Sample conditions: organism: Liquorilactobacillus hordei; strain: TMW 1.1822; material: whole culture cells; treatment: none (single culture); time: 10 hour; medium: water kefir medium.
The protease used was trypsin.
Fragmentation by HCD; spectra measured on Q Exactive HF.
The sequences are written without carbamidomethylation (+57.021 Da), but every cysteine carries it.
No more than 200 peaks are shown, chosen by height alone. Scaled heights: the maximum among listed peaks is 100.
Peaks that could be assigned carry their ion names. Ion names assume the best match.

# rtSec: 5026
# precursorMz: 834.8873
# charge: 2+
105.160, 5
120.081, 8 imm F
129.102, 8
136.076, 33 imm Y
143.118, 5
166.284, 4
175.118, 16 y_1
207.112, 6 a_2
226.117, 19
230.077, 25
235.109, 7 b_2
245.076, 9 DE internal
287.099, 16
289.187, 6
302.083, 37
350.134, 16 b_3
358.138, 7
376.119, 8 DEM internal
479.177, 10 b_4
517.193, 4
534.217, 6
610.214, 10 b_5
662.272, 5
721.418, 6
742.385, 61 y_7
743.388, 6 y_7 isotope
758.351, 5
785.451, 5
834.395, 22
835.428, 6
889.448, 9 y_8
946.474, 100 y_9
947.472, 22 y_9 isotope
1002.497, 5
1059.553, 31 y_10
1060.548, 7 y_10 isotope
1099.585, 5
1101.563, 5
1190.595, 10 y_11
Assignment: YADEMIGFPNAAVDR (0.99)
Modified residues: none
Chemical formula: C73H109N19O24S
Monoisotopic mass: 1667.7614 Da
Intensity explained: 64%
Backbone bonds with an ion: 8 of 14
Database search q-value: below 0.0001
Protein: Mannitol-1-phosphate 5-dehydrogenase (mtlD, A0A3S6QWV4)
Neutral mass: 1667.760 Da
Stretches of unproven order: Y1-A2, P9-D14